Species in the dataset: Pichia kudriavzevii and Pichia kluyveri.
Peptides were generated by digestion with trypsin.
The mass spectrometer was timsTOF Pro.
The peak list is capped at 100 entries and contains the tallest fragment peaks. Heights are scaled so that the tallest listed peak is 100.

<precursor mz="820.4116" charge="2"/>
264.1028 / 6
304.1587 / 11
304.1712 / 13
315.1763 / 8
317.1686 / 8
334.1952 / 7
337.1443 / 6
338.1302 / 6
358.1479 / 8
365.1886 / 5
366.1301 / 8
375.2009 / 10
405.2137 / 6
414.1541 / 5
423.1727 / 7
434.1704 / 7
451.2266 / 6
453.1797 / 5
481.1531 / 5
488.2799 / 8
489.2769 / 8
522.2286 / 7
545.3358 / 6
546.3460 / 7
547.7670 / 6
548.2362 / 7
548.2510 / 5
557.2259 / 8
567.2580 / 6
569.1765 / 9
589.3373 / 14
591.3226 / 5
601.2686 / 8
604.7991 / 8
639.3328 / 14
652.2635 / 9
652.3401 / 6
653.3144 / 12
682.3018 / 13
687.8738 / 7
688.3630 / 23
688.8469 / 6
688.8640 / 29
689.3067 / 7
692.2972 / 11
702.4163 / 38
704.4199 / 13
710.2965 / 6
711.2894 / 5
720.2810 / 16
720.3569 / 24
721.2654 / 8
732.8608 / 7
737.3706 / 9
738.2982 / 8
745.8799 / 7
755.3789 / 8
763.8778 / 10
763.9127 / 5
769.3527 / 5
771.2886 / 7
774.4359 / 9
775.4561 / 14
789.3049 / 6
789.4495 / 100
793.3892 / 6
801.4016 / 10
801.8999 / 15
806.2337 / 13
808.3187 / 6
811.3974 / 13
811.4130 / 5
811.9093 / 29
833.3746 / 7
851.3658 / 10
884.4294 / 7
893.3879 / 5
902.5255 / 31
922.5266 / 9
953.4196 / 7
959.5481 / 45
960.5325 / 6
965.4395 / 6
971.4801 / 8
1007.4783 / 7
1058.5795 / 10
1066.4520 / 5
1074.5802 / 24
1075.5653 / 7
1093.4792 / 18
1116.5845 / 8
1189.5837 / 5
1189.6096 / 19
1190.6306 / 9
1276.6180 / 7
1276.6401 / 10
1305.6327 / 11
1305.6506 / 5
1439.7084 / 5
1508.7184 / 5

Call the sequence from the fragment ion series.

Precursor: m/z 820.4116; charge: 2+; neutral mass: 1638.809 Da.

y series read C-terminus first; origin at water plus a proton (19.018):
y2 304.1587: +285.1409 = a gap that fits E + R, or V + W (order open)
y3 375.2009: +71.0422 = A
y4 488.2799: +113.0790 = L/I
y5 589.3373: +101.0574 = T
y6 702.4163: +113.0790 = L/I
y7 789.4495: +87.0332 = S
y8 902.5255: +113.0760 = L/I
y9 959.5481: +57.0226 = G
y10 1074.5802: +115.0321 = D
y11 1189.6096: +115.0294 = D
y12 1276.6401: +87.0305 = S
y13 1439.7084: +163.0683 = Y
From the last y ion to the whole peptide (MH+): 200.11 = a gap that fits L/I + S, or T + V (order open)

We read the b series from the N-terminus, starting from a proton (1.007):
b ion 451.2266: +450.2193 = a stretch of undetermined residues
b ion 738.2982: +287.0716 = a stretch of undetermined residues
b ion 851.3658: +113.0676 = L/I

Sequence with mass gaps: [200.11 Da]YSDDGLSLTLA[285.1409 Da]. Mass does not tell L from I, so L stands for either.

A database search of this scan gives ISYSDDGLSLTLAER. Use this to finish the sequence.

Gap 200.11 -> IS (200.116)
Gap 285.1409 -> ER (285.144)
Calculated mass 1638.810 Da; observed 1638.809 Da.

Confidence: 0.99
What each peak is:
  304.16 y2
  366.13 int. YSD
  375.20 y3
  451.23 b4
  488.28 y4
  548.24 b5-H2O
  589.34 y5
  702.42 y6
  710.30 a7
  720.28 b7-H2O
  720.36 y13++
  738.30 b7
  763.88 y14++
  789.45 y7
  811.41 precursor-H2O++
  811.91 precursor-NH3++
  833.37 b8-H2O
  851.37 b8
  902.53 y8
  959.55 y9
  1074.58 y10
  1189.61 y11
  1276.64 y12
  1439.71 y13
  1508.72 y14-H2O